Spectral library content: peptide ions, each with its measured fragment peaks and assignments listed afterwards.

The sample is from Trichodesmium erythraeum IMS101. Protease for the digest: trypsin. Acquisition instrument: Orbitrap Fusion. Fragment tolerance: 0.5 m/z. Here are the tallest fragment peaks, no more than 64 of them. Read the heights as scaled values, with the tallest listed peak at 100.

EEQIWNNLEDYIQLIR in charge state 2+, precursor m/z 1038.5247
158.98 21 immonium W
175.05 49 y1
196.96 21
228.16 18
240.99 49 b2-H2O
259.00 24 b2
277.16 13
288.11 29 y2
318.10 13
341.06 17
342.11 19
369.09 94 b3-H2O
387.05 93 b3
390.22 14
401.15 14 y3
409.21 16
454.14 21
500.06 14 b4
511.26 21 y4-H2O
527.93 19
529.22 55 y4
594.10 14
598.18 13
627.31 14
642.32 52 y5
683.20 28
728.29 17
738.20 24
771.21 21
773.11 14
805.36 77 y6
806.41 28 y6 iso1
815.05 23
817.21 24
833.29 19
853.28 22
862.27 14
871.72 16
920.35 48 y7
921.43 21 y7 iso1
963.27 15
971.37 15
977.21 15
1027.52 22 b8
1032.29 17
1049.40 54 y8
1116.35 13
1127.85 13
1162.60 24 y9
1163.53 24
1164.47 32
1276.57 67 y10
1277.54 37 y10 iso1
1278.01 13
1390.62 100 y11
1391.70 33 y11 iso1
1392.63 23
1559.70 35 y12-NH3
1576.60 48 y12
1577.66 97
1578.20 21
1578.60 36
1578.91 23
1690.67 17
How sure: 99%